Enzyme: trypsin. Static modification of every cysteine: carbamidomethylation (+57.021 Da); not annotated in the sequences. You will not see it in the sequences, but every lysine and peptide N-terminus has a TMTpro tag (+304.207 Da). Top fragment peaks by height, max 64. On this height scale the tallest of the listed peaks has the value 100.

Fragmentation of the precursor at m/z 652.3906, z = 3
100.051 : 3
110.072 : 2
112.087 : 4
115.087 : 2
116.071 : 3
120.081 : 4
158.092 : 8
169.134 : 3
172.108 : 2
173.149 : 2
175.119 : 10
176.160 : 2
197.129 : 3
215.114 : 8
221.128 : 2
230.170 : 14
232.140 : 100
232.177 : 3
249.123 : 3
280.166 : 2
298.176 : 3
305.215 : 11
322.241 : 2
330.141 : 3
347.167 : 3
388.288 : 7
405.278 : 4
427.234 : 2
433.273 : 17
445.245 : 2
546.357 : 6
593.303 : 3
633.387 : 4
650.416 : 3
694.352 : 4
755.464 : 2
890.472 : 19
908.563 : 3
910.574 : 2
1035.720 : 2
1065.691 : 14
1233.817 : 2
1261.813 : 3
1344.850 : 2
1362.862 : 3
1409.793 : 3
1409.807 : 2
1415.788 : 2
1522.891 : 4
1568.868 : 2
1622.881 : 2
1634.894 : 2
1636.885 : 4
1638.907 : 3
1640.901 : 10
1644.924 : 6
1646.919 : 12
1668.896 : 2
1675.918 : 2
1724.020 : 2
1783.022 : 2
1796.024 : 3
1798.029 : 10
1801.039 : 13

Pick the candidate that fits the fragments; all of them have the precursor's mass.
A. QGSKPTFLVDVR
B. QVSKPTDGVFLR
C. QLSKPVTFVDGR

C fits best. The counts of b and y ions that match are 3 for A, 3 for B and 16 for C.

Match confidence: 99%
Identified fragments:
imm(R-NH3) 112.087
imm(F) 120.081
y1-NH3 158.092
internal-PV-CO 169.134
y1 175.119
internal-PV 197.129
y2-NH3 215.114
internal-TF-CO 221.128
y2 232.140
internal-TF 249.123
internal-PVT-H2O 280.166
internal-PVT 298.176
intact tag 305.215
y3-NH3 330.141
y3 347.167
a1 405.278
b1 433.273
internal-PVTF 445.245
b2 546.357
y5 593.303
b3 633.387
y6 694.352
b8^2 755.464
y8 890.472
b4 1065.691
a6 1233.817
b6 1261.813
b7-H2O 1344.850
b7 1362.862
y10 1409.807
y11 1522.891
b10 1724.020